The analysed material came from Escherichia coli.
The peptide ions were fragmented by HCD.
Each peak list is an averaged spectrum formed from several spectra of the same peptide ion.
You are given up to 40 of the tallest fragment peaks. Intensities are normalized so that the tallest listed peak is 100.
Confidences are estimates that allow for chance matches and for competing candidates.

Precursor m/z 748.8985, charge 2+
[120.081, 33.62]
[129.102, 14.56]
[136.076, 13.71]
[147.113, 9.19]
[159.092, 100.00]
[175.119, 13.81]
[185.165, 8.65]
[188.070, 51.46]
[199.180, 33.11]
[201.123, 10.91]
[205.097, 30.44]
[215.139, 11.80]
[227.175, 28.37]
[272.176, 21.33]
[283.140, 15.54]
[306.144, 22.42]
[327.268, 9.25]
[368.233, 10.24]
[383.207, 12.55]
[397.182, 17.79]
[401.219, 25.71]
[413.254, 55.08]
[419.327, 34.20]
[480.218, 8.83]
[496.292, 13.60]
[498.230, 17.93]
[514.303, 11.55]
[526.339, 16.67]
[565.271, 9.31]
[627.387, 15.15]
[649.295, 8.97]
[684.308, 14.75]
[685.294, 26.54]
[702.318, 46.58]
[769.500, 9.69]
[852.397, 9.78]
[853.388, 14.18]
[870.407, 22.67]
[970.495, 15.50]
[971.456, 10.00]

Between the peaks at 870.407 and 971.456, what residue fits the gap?
Spacing 101.049 -> threonine (T), residue mass 101.048.

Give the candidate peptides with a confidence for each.
LIWLTPAPANNTW (prob. 99%)

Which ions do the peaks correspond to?
immonium W = 159.092, a2+ = 199.180, y1+ = 205.097, int. LT = 215.139, b2+ = 227.175, int. PAN = 283.140, y2+ = 306.144, int. WLT-H2O = 383.207, int. PANN = 397.182, int. WLT = 401.219, b3+ = 413.254, int. PANNT = 498.230, int. IWLT = 514.303, b4+ = 526.339, int. PAPANN = 565.271, b5+ = 627.387, y6-H2O+ = 684.308, y6-NH3+ = 685.294, y6+ = 702.318, y8-H2O+ = 852.397, y8-NH3+ = 853.388, y8+ = 870.407, y9+ = 971.456

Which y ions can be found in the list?
y1, y2, y6, y8 and y9.

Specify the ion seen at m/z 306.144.
m/z 306.144 is y2+: the last 2 residues (TW), charge 1+.